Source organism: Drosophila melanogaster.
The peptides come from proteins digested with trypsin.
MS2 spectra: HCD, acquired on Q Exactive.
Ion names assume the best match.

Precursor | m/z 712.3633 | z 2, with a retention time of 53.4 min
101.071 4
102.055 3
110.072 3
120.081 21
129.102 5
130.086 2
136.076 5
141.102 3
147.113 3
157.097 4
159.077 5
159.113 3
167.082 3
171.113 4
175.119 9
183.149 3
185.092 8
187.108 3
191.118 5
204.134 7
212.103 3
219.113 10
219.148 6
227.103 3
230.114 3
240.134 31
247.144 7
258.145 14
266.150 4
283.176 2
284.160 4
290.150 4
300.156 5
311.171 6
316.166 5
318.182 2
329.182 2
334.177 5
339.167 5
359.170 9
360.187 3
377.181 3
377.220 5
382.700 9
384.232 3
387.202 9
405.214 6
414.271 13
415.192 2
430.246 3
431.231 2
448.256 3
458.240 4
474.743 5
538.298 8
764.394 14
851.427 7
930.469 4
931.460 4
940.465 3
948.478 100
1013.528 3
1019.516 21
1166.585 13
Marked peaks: 175.119 y1 +R, 538.298 y4 +TYV, 764.394 y6 +PE, 382.700 y6(2+), 851.427 y7 +S, 948.478 y8 +P, 474.743 y8(2+), 1019.516 y9 +A, 1166.585 y10 +F, 159.077 b2 +AS, 258.145 b3 +V, 405.214 b4 +F, 930.469 y8-18, 931.460 y8-17, 240.134 b3-18, 387.202 b4-18, 458.240 b5-18, 377.220 a4, 157.097 PS-28 internal, 159.113 SV-28 internal, 167.082 PS-18 internal, 185.092 PS internal, 187.108 SV internal, 191.118 FA-28 internal, 219.113 FA internal, 219.148 VF-28 internal, 227.103 PE internal, 247.144 VF internal, 316.166 FAP internal, 318.182 VFA internal, 334.177 SVF internal, 102.055 Imm-E, 120.081 Imm-F, 136.076 Imm-Y
Best candidate: ASVFAPSPETYVR (prob. 0.99)
Monoisotopic mass: 1422.7143 Da; Mass error: -1.6 ppm; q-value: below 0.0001; Protein's organism: Drosophila melanogaster